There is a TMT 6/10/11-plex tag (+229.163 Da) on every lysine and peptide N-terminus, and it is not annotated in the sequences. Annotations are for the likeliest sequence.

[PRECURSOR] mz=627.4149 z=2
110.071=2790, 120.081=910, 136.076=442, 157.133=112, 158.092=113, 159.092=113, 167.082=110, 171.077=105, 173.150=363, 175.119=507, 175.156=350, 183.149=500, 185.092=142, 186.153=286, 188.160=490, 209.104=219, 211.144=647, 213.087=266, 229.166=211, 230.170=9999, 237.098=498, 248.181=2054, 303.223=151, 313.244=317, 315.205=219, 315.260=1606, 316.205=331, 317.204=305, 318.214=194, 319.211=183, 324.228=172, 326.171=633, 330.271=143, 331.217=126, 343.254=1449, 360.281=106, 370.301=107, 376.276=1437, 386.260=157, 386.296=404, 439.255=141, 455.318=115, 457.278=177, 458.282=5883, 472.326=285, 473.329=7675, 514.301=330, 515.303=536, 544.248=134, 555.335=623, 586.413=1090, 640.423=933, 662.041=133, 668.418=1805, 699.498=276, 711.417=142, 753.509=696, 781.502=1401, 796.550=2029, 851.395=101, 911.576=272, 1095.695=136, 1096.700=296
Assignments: 376.28 is y1, 473.33 is y2, 586.41 is y3, 699.50 is y4, 796.55 is y5, 911.58 is y6, 343.25 is b1, 458.28 is b2, 555.34 is b3, 668.42 is b4, 781.50 is b5, 455.32 is y2-H2O, 315.26 is a1, 640.42 is a4, 753.51 is a5, 183.15 is int. PL-CO, 185.09 is int. DP-CO, 211.14 is int. PL, 213.09 is int. DP, 324.23 is int. PLL, 326.17 is int. DPL, 439.26 is int. DPLL, 230.17 is whole tag
Best hit: IDPLLPK, probability 0.99
Backbone bonds with an ion: 6 of 6
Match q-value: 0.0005
Species: Homo sapiens
Measured neutral mass: 1252.815 Da

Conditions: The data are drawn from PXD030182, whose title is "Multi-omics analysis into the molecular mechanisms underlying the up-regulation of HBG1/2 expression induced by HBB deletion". Sampled organism(s): Homo sapiens. Sample details: strain: HUDEP2; material: cells; mixed conditions: wild type and HBB knockout. Proteolysis was carried out with trypsin. Instrument: LTQ Orbitrap, HCD.